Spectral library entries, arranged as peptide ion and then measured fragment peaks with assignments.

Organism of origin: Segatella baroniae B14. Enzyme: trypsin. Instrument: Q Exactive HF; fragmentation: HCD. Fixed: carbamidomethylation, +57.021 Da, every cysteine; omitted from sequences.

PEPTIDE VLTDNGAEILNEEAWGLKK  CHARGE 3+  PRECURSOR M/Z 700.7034
(147.11) 14 [y1]
(159.09) 8 [Imm-W]
(185.16) 93 [a2]
(187.14) 10 [internal-LT-CO]
(201.12) 8
(213.16) 34 [b2]
(215.14) 21 [internal-LT]
(217.08) 10 [internal-TD]
(228.14) 10 [internal-LN]
(243.11) 11 [internal-NGA]
(243.14) 10 [internal-EI]
(275.21) 15 [y2]
(287.10) 10 [internal-DNG]
(316.19) 9
(372.15) 12 [internal-NGAE]
(424.15) 9
(442.16) 11
(444.28) 8
(445.32) 31 [y4]
(456.26) 12
(467.23) 8
(484.26) 12
(537.78) 8 [y9^2]
(553.19) 9
(570.21) 14
(571.20) 12
(588.22) 15
(631.39) 31 [y5]
(663.36) 9
(666.28) 10
(683.30) 15
(684.29) 12
(702.43) 34 [y6]
(779.42) 13 [y14^2]
(782.37) 21 [b8-H2O]
(783.38) 38
(797.38) 8
(800.37) 13 [b8]
(811.40) 9
(831.47) 32 [y7]
(836.44) 16 [y15^2]
(836.93) 19
(882.45) 21
(893.94) 15 [y16^2]
(894.46) 12
(895.45) 16 [b9-H2O]
(913.45) 8 [b9]
(935.97) 11 [y17-NH3^2]
(942.48) 13
(944.47) 38 [y17^2]
(960.51) 40 [y8]
(987.50) 9
(1045.52) 13
(1057.53) 25 [y9-NH3]
(1074.56) 94 [y9]
(1076.58) 9
(1088.51) 15
(1170.62) 14 [y10-NH3]
(1187.64) 100 [y10]
(1300.72) 46 [y11]
(1429.77) 37 [y12]
(1431.79) 9
(1500.82) 10 [y13]
(1557.83) 10 [y14]
Confidence: very high